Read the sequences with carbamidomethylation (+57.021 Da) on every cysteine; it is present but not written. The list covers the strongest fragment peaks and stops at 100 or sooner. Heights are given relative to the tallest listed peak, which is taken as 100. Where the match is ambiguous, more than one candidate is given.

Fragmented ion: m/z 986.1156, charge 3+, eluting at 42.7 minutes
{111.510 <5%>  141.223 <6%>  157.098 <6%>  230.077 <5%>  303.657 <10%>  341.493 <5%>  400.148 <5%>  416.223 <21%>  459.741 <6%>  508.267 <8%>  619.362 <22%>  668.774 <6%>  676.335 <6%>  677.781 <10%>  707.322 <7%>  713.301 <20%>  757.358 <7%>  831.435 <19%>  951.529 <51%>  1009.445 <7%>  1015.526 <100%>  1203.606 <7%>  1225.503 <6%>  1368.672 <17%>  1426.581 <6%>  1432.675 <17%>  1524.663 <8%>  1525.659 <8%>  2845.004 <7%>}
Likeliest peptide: DM[Oxidation]PHPLAGSSSEEAVGGDSTPSPDLLM[Oxidation]AR - high
Mods: oxidation on M2 and oxidation on M27
Precursor mass error: +0.8 ppm
Taxon: Homo sapiens
Measured neutral mass: 2955.325 Da
Order taken from the database: D1-L6, A7-S10, S11-E12, G16-D18, S19-T20, P23-D24, L25-R29
Labelled peaks: 157.10 (VG internal) | 230.08 (GGD internal) | 416.22 (y7++) | 459.74 (y8++) | 508.27 (y9++) | 619.36 (y5) | 668.77 (b13-H2O++) | 677.78 (b13++) | 707.32 (b6) | 713.30 (b14++) | 831.44 (y7) | 951.53 (y9-CH4SO) | 1009.45 (b10) | 1015.53 (y9) | 1203.61 (y11) | 1225.50 (b12) | 1368.67 (y14-CH4SO) | 1432.68 (y14) | 1524.66 (b15) | 1525.66 (b15 isotope)

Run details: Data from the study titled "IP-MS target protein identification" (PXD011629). The sample: material: SDS-PAGE gel band of immunoprecipitate; treatment: immunoprecipitation with monoclonal antibody; extract: antibody pull-down, in-gel digest. For digestion, trypsin was used. The spectra were recorded with HCD fragmentation.